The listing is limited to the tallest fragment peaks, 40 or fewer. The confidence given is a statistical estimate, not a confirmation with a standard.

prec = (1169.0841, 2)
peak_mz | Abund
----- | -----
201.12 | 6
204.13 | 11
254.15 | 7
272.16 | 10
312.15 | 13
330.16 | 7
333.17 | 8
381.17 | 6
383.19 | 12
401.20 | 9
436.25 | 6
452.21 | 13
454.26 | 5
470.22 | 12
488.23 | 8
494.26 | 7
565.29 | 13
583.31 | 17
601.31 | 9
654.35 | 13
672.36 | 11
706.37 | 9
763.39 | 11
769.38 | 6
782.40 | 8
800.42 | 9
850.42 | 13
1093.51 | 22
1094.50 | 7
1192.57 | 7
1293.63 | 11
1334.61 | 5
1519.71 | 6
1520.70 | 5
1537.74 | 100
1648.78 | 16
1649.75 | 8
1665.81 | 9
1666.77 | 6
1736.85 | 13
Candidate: ESLASLAQPFTVNESGPYLEGK
Confidence in the match: near certain, 99%
Molecular formula: C104H161N25O36 | Precursor error: +0.0 ppm | Explained intensity: 84% | Cleavages seen: 14 of 21 | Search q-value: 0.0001 | Protein: GST N-terminal domain-containing protein (Mp_6g01520, A0AAF6BMF4)
Matched peaks:
m/z 201.12: internal SL
m/z 204.13: y2
m/z 254.15: internal SLA-18
m/z 272.16: internal SLA
m/z 312.15: b3-18
m/z 330.16: b3
m/z 333.17: y3
m/z 383.19: b4-18
m/z 401.20: b4
m/z 470.22: b5-18
m/z 488.23: b5
m/z 583.31: b6-18
m/z 601.31: b6
m/z 654.35: b7-18
m/z 672.36: b7
m/z 706.37: y6
m/z 763.39: y7
m/z 769.38: y14^2+
m/z 782.40: b8-18
m/z 800.42: b8
m/z 850.42: y8
m/z 1093.51: y10
m/z 1192.57: y11
m/z 1293.63: y12
m/z 1519.71: y14-18
m/z 1520.70: y14-17
m/z 1537.74: y14
m/z 1648.78: y15-17
m/z 1665.81: y15
m/z 1736.85: y16

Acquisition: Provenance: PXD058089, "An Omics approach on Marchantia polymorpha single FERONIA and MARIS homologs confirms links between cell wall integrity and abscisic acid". The analysed material came from Marchantia polymorpha. Sample conditions: run type: fraction series; material: thallus with rhizoids; pooled conditions: Tak-1, Tak-2, Mpfer-1, Mpmri-1; extract: strong cation exchange fractionation; fraction: SCX fraction 6. Digested with trypsin. MS2 spectra: HCD, acquired on Q Exactive Plus.